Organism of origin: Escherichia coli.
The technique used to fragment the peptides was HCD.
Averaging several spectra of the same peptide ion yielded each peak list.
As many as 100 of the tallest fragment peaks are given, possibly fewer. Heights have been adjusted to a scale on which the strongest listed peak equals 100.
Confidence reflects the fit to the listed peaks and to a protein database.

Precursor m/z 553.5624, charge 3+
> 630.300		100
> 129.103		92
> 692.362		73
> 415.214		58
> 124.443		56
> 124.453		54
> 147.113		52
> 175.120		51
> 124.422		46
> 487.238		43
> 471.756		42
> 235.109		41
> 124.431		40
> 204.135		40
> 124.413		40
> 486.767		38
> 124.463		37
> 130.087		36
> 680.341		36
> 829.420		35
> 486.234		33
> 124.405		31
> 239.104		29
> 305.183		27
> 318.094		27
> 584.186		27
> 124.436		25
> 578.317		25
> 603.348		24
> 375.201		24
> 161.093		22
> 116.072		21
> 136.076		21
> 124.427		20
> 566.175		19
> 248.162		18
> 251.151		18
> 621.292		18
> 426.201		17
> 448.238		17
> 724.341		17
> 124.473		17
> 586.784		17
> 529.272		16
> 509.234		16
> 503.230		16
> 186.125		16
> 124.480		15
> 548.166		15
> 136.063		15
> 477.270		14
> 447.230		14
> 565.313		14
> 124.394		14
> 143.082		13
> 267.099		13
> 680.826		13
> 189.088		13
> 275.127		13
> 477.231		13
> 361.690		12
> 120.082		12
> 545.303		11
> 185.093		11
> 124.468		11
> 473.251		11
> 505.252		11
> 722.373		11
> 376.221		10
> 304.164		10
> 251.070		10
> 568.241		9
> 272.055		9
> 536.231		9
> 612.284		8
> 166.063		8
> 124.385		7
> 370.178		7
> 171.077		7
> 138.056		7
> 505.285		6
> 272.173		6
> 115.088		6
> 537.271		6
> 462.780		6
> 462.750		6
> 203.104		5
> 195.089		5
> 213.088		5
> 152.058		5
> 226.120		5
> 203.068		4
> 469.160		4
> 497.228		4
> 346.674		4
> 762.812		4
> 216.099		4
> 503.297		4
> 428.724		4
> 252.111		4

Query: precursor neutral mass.
Mass (neutral) 1657.665 Da, computed as (m/z − 1.00728) × 3.

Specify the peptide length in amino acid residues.
15 residues long.

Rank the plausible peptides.
MS(+79.97)TSDDIHNTTATGK, 90% / MSTS(+79.97)DDIHNTTATGK, 5%
The doubt is over which residue is modified.

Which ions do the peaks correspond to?
147.113 is y_1 | 204.135 is y_2 | 305.183 is y_3 | 376.221 is y_4 | 477.270 is y_5 | 578.317 is y_6 | 692.362 is y_7 | 829.420 is y_8 | 415.214 is y_8^2 | 471.756 is y_9^2 | 529.272 is y_10^2 | 586.784 is y_11^2 | 630.300 is y_12^2 | 680.826 is y_13^2 | 129.103 is y_1-H2O | 130.087 is y_1-NH3 | 186.125 is y_2-H2O | 462.750 is y_9-H2O^2 | 621.292 is y_12-H2O^2 | 318.094 is internal SDD